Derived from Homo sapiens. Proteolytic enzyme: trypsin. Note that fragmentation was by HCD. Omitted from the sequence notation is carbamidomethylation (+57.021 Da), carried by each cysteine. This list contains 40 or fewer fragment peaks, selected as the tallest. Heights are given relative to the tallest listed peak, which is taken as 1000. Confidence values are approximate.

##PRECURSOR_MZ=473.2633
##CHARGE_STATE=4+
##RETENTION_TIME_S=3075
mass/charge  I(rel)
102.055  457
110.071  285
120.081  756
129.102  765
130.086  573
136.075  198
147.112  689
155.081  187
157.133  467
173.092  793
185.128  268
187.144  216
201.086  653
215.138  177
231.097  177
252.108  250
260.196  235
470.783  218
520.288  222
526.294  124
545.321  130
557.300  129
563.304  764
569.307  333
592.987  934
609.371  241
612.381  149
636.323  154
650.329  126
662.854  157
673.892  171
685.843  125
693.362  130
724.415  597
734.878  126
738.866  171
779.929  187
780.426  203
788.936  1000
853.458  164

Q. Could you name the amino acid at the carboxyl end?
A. Lysine, written K.

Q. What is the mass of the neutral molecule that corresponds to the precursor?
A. That works out to 1889.024 Da: (m/z − 1.00728) × 4.

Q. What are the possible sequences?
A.
  LAEETEKLRAENVFLK	99%

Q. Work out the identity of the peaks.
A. 102.06 is imm(E), 120.08 is imm(F), 129.10 is y1-H2O, 130.09 is y1-NH3, 147.11 is y1, 157.13 is a2, 173.09 is int. AE-CO, 185.13 is b2, 201.09 is int. AE, 231.10 is int. ET, 260.20 is y2, 526.29 is y13^3, 545.32 is y9^2, 569.31 is y14^3, 592.99 is y15^3, 609.37 is y10^2, 673.89 is y11^2, 724.42 is y12^2, 779.93 is y13-H2O^2, 780.43 is y13-NH3^2, 788.94 is y13^2, 853.46 is y14^2

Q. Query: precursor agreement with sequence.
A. That is an error of -0.9 ppm, since the calculated m/z is 473.2637.